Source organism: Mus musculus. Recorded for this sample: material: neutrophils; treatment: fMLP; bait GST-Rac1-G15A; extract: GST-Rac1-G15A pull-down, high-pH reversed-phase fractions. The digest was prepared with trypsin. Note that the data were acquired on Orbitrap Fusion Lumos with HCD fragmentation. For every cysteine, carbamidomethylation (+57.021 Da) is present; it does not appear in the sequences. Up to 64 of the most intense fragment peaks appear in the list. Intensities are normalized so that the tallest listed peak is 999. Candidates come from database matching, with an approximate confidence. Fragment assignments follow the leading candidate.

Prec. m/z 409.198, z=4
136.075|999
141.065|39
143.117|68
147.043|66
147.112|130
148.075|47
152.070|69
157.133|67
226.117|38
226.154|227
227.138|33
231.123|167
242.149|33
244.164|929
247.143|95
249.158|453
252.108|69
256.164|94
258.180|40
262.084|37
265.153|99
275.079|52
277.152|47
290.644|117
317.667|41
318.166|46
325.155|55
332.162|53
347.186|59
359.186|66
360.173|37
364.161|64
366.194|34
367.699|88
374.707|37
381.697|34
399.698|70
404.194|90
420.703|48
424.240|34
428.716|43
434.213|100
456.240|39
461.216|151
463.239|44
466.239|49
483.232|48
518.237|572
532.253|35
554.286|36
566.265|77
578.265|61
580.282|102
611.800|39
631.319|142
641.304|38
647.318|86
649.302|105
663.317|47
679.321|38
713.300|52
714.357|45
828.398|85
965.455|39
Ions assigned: y1 +K = 147.112; y2 +P = 244.164; y3 +C = 404.194; y4 +G = 461.216; y5 +G = 518.237; y6 +L = 631.319; y12^2 = 679.321; b2 +YI = 277.152; b7^2 = 428.716; y2-H2O = 226.154; y2-NH3 = 227.138; y7-CH4SO = 714.357; y8-CH4SO = 828.398; y9-CH4SO = 965.455; y12-CH4SO^2 = 647.318; a2 = 249.158; internal HN = 252.108; internal NM(ox) = 262.084; internal GGC = 275.079; internal ADK(me)H = 466.239; immonium Y = 136.075
Top candidate: YIADK(me)HNM(ox)LGGCPK 0.55; YIAD(me)KHNM(ox)LGGCPK 0.30
The fragments leave the site open.
Protein: Glutathione S-transferase class-mu 26 kDa isozyme (P08515); Location: 74-87; Observed mass: 1632.763 Da